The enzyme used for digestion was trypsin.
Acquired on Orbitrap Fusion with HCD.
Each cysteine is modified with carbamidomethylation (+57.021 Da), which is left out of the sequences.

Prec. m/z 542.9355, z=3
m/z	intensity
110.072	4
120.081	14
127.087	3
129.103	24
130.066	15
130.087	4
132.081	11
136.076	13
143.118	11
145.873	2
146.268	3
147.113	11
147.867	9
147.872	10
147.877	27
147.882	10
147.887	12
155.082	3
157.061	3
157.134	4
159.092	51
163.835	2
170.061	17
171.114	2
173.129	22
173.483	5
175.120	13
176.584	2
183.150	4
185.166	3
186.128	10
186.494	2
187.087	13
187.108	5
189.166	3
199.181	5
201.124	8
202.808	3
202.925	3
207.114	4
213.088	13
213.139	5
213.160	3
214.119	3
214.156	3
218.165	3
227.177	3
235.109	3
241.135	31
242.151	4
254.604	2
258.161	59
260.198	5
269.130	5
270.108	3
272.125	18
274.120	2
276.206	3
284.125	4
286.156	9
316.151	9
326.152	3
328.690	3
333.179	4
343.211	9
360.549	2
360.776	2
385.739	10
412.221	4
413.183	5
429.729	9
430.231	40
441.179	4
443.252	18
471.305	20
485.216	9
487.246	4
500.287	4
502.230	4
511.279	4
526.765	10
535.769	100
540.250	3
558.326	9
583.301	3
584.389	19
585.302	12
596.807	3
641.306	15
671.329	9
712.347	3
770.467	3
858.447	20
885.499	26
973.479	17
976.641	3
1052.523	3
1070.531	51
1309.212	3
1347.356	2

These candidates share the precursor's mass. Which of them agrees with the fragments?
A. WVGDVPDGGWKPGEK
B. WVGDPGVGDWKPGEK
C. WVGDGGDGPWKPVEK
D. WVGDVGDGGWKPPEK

A, i.e. WVGDVPDGGWKPGEK.

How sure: 99%
Ions assigned: 535.769 (y10 2+) | 258.161 (a2) | 159.092 (imm. W) | 1070.531 (y10) | 430.231 (y4) | 129.103 (y1-H2O) | 858.447 (y8) | 272.125 (int(VGD)) | 973.479 (y9) | 641.306 (int(PDGGWK)) | 213.088 (int(PD)) | 585.302 (y11 2+) | 147.113 (y1) | 526.765 (y10-H2O 2+) | 286.156 (b2) | 671.329 (y13 2+) | 558.326 (y5) | 429.729 (y8 2+) | 316.151 (y3-NH3) | 130.087 (y1-NH3) | 284.125 (int(PGE)) | 412.221 (y4-H2O) | 487.246 (y9 2+) | 333.179 (y3) | 155.082 (int(PG)) | 127.087 (int(PG-CO)) | 1052.523 (y10-H2O) | 712.347 (y14-NH3 2+) | 270.108 (int(PDG))
Probably mixed in: SLDWIKPAR, 2+, precursor 543.31. Ions: 175.120 (y1) | 201.124 (b2) | 343.211 (y3) | 471.305 (y4) | 502.230 (b4) | 584.389 (y5) | 770.467 (y6) | 885.499 (y7)